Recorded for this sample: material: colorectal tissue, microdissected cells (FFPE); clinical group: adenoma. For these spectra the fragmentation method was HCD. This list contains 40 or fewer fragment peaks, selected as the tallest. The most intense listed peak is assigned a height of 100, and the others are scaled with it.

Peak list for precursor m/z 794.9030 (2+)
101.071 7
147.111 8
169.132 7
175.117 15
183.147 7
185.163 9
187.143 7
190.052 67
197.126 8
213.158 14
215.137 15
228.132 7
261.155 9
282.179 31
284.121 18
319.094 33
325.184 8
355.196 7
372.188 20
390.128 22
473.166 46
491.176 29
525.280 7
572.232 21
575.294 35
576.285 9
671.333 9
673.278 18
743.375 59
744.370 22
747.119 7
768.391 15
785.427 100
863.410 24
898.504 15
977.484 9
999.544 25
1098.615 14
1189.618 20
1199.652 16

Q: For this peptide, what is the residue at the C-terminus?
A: K, that is, lysine.

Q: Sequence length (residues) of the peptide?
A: Number of residues: 13.

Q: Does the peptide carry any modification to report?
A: Yes. The peptide carries the following: acetylation on the N-terminus and oxidation on M1.

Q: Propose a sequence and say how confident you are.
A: [+42.0106]-M[+15.9949]EATVTIPIWQNK
Estimated probability: 99%

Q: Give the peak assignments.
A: y6 = 785.43, b1 = 190.05, b4-H2O = 473.17, y4 = 575.29, b2 = 319.09, b4 = 491.18, y8 = 999.54, b3 = 390.13, b5-H2O = 572.23, y3-NH3 = 372.19, b6-H2O = 673.28, y10 = 1199.65, y6-NH3 = 768.39, y7 = 898.50, internal TI = 215.14, y9 = 1098.62, y2 = 261.16, y5-NH3 = 671.33, internal TI-H2O = 197.13, y1 = 147.11, internal TI-CO = 187.14, imm. Q = 101.07, internal PIWQ = 525.28

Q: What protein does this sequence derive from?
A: Mitochondrial fission regulator 1-like (MTFR1L, Q9H019), residues 4 to 16.

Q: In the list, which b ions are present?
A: b1, b2, b3 and b4.

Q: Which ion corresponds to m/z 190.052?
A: At m/z 190.052 the ion is b1, which denotes the first residue (M), charge 1+.